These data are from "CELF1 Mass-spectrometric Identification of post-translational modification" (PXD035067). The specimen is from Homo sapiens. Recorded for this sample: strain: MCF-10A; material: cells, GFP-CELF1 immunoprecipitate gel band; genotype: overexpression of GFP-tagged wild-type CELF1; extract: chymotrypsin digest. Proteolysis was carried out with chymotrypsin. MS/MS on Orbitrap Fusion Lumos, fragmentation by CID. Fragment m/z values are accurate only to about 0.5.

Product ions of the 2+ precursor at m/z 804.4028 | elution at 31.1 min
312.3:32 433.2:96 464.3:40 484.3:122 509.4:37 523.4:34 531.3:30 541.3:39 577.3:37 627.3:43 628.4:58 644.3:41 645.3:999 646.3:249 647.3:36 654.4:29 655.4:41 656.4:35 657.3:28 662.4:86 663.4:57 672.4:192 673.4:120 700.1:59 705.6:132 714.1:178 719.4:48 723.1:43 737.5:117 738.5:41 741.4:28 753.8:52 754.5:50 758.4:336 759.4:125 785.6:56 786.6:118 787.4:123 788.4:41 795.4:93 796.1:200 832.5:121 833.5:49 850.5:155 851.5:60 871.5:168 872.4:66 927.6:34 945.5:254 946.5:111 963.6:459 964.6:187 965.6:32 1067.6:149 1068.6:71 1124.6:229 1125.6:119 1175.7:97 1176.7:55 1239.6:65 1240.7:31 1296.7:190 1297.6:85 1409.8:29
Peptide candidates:
1. TPIGDGPVLLPDNHY 0.99
PTMs: none; Chemical formula: C73H110N18O23; Cleavages seen: 10 of 14; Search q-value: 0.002; Protein: Green fluorescent protein (GFP, P42212); Protein positions: 186-200; Species: Aequorea victoria; Residues whose order the peaks leave open: T1-P2, P7-V8, P11-D12, N13-H14
Labelled peaks: b3 = 312.3 | y3 = 433.2 | b5 = 484.3 | b6-H2O = 523.4 | b6 = 541.3 | y5-H2O = 627.3 | y5-NH3 = 628.4 | y5 = 645.3 | y5 isotope = 646.3 | y13^2 = 705.6 | b14^2 = 714.1 | b8-H2O = 719.4 | b8 = 737.5 | b8 isotope = 738.5 | y6-NH3 = 741.4 | y6 = 758.4 | y6 isotope = 759.4 | prec-H2O^2 = 795.4 | b9-H2O = 832.5 | b9 = 850.5 | b9 isotope = 851.5 | y7 = 871.5 | y7 isotope = 872.4 | b10-H2O = 945.5 | b10-H2O isotope = 946.5 | b10 = 963.6 | b10 isotope = 964.6 | y9 = 1067.6 | y9 isotope = 1068.6 | y10 = 1124.6 | y10 isotope = 1125.6 | b12 = 1175.7 | b12 isotope = 1176.7 | y11 = 1239.6 | y11 isotope = 1240.7 | y12 = 1296.7 | y12 isotope = 1297.6